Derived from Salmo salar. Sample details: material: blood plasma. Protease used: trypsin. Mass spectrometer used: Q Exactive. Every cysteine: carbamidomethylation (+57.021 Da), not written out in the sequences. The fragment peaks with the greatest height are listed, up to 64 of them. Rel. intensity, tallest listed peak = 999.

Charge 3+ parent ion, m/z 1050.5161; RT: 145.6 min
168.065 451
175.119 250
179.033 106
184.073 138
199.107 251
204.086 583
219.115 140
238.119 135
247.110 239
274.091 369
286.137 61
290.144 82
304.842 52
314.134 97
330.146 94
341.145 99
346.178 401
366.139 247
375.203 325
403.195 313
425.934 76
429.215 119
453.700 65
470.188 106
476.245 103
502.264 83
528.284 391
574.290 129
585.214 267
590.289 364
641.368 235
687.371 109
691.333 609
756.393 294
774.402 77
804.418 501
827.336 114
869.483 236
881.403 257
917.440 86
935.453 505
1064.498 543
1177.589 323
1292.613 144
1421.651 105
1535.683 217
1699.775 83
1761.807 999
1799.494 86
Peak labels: 175.12 (y(1)), 290.14 (y(2)), 476.25 (y(4)), 590.29 (y(5)), 691.33 (y(6)), 804.42 (y(7)), 935.45 (y(8)), 1064.50 (y(9)), 1177.59 (y(10)), 1292.61 (y(11)), 1421.65 (y(12)), 1535.68 (y(13)), 1761.81 (y(15)), 881.40 (y(15)++), 247.11 (b(2)), 346.18 (b(3)), 574.29 (b(5)), 687.37 (b(6)), 774.40 (b(7)), 917.44 (y(8)-H2O), 756.39 (b(7)-H2O), 869.48 (b(8)-H2O), 219.12 (a(2)), 199.11 (internal PT), 341.15 (internal PEN), 403.20 (internal PTGF), 470.19 (internal PENE), 502.26 (internal PTGFV), 585.21 (internal PENED)
Assignment: M[+15.9949]VVLDISLPTGFVPENEDLEMLTNSVDR (prob. 0.99)
Modified residues: oxidation on M1 | Formula: C136H221N33O48S2 | Bonds covered: 18 of 27 | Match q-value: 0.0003 | Source protein: Venom factor isoform X1 (LOC106592053, A0ABM3DZ83) | Position in protein: 1506-1533 | Protein's organism: Salmo salar